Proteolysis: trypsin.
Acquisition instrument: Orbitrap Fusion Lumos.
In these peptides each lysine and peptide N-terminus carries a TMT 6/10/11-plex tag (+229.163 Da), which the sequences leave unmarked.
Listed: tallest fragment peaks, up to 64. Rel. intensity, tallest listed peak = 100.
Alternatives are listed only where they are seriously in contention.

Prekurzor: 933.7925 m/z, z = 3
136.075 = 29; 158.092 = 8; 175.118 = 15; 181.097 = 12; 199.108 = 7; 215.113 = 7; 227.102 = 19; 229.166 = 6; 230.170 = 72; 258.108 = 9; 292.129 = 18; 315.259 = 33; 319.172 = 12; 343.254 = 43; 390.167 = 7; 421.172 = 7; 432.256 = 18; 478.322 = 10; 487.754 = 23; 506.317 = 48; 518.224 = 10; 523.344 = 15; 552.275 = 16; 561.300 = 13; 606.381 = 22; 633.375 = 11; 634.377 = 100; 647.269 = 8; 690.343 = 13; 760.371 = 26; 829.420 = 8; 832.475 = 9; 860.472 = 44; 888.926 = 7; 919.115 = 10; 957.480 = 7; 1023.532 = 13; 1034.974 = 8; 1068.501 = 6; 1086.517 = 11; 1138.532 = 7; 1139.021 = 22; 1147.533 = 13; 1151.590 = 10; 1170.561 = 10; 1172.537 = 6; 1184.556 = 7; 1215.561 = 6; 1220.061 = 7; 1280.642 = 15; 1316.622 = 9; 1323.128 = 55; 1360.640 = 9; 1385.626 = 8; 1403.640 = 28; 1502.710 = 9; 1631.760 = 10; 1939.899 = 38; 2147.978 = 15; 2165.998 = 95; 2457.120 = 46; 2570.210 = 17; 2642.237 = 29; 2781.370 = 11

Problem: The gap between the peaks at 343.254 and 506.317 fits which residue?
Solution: A residue mass of 163.063, that of tyrosine (Y), matches the observed gap of 163.063.

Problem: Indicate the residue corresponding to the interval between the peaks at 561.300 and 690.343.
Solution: They sit 129.043 apart, and that matches glutamate (E) (residue mass 129.043).

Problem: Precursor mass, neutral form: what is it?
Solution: Evaluating 3 × (m/z − 1.00728) gives 2798.356 Da.

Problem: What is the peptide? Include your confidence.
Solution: LYQPEYQEVSTEEQREEISGR
Match confidence: 99%

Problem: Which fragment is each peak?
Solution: 136.075 Y immonium | 158.092 y1-17 | 175.118 y1 | 199.108 PE-28 internal | 215.113 y2-17 | 227.102 PE internal | 230.170 intact tag | 258.108 QE internal | 292.129 YQ internal | 315.259 a1 | 319.172 y3 | 343.254 b1 | 390.167 PEY internal | 421.172 EYQ internal | 432.256 y4 | 478.322 a2 | 487.754 y8^2 | 506.317 b2 | 518.224 YQPE internal | 552.275 y9^2 | 561.300 y5 | 606.381 a3 | 634.377 b3 | 647.269 PEYQE internal | 690.343 y6 | 760.371 y13^2 | 829.420 y7-17 | 832.475 a5 | 860.472 b5 | 888.926 y15^2 | 957.480 y8-17 | 1023.532 b6 | 1034.974 y17^2 | 1086.517 y9-17 | 1138.532 y19-18^2 | 1139.021 y19-17^2 | 1147.533 y19^2 | 1151.590 b7 | 1184.556 b17^2 | 1215.561 y10-17 | 1220.061 y20-18^2 | 1280.642 b8 | 1403.640 y12-17 | 1502.710 y13-17 | 1631.760 y14-17 | 1939.899 y16 | 2147.978 y18-18 | 2165.998 y18 | 2457.120 y20

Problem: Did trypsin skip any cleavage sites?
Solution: The count is 1, after R15.

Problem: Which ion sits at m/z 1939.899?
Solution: You are looking at y16 at m/z 1939.899, which corresponds to the last 16 residues (YQEVSTEEQREEISGR), charge 1+.

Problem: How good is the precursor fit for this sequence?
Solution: The calculated m/z is 933.7927, so the error is -0.2 ppm.

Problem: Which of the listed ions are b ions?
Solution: b1, b2, b3, b5, b6, b7, b8 and b17.